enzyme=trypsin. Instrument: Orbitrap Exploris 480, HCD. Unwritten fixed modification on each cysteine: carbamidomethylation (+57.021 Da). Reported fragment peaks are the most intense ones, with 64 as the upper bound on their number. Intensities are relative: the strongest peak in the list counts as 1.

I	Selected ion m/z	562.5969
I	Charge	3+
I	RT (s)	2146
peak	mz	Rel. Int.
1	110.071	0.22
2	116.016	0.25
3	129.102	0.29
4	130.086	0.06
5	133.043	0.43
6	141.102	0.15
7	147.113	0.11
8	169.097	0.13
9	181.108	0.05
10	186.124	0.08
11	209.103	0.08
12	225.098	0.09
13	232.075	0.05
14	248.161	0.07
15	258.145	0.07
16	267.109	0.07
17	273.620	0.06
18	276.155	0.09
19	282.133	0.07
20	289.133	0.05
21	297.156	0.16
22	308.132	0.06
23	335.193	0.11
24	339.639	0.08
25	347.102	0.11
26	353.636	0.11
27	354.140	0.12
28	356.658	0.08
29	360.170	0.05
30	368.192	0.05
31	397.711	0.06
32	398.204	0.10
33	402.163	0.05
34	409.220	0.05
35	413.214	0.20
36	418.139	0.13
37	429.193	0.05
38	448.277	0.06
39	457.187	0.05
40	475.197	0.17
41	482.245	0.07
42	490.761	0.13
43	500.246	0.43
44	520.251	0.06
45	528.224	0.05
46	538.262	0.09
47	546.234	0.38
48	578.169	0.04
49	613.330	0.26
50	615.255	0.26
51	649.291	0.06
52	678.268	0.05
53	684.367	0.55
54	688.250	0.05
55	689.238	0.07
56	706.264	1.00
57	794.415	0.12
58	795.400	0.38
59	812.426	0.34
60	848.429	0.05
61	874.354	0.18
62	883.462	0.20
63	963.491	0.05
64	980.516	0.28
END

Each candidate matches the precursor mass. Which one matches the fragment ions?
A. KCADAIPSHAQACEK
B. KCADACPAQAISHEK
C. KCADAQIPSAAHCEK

Choose B, KCADACPAQAISHEK.

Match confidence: 99%
Fragment annotation: 110.071 [Imm-H], 129.102 [y_1-18], 130.086 [y_1-17], 133.043 [Imm-C(cam)], 141.102 [internal PA-28], 147.113 [y_1], 169.097 [internal PA], 225.098 [internal SH], 232.075 [internal CA], 258.145 [y_2-18], 267.109 [internal HE], 273.620 [b_5^2], 276.155 [y_2], 289.133 [b_2], 297.156 [internal PAQ], 347.102 [internal CAD], 353.636 [b_6^2], 354.140 [internal SHE], 360.170 [b_3], 368.192 [internal PAQA], 397.711 [y_7-18^2], 398.204 [y_7-17^2], 402.163 [b_7^2], 409.220 [internal AISH], 413.214 [y_3], 418.139 [internal CADA], 457.187 [b_4-18], 475.197 [b_4], 490.761 [y_9^2], 500.246 [y_4], 528.224 [b_5-18], 546.234 [b_5], 613.330 [y_5], 678.268 [a_6], 684.367 [y_6], 688.250 [b_6-18], 689.238 [b_6-17], 706.264 [b_6], 794.415 [y_7-18], 795.400 [y_7-17], 812.426 [y_7], 874.354 [b_8], 883.462 [y_8], 963.491 [y_9-17], 980.516 [y_9]